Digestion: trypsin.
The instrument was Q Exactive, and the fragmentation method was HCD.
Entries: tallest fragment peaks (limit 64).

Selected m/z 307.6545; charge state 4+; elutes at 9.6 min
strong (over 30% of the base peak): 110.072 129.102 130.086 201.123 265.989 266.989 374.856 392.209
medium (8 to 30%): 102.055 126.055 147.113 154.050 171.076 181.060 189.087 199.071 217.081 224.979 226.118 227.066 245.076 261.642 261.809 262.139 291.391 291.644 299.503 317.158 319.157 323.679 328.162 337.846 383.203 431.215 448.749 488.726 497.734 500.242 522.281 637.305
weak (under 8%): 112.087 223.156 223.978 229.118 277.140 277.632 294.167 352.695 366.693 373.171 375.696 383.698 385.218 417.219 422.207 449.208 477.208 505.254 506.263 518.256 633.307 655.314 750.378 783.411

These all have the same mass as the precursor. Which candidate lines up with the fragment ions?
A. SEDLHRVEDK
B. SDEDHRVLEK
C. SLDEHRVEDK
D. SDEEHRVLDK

A, namely SEDLHRVEDK.

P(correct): 99%
Matched peaks:
- y1, 147.113
- y2, 262.139
- y5(2+), 323.679
- y6, 783.411
- y6(2+), 392.209
- y6(3+), 261.809
- y7(2+), 448.749
- y7(3+), 299.503
- y8(2+), 506.263
- y8(3+), 337.846
- b2, 217.081
- y1-H2O, 129.102
- y1-NH3, 130.086
- y3-H2O, 373.171
- y6-H2O(2+), 383.203
- y6-NH3(2+), 383.698
- b2-H2O, 199.071
- a2, 189.087
- internal RVE, 385.218
- internal RVED, 500.242
- internal DLHR, 522.281
- imm. E, 102.055
- imm. H, 110.072
- imm. R-NH3, 112.087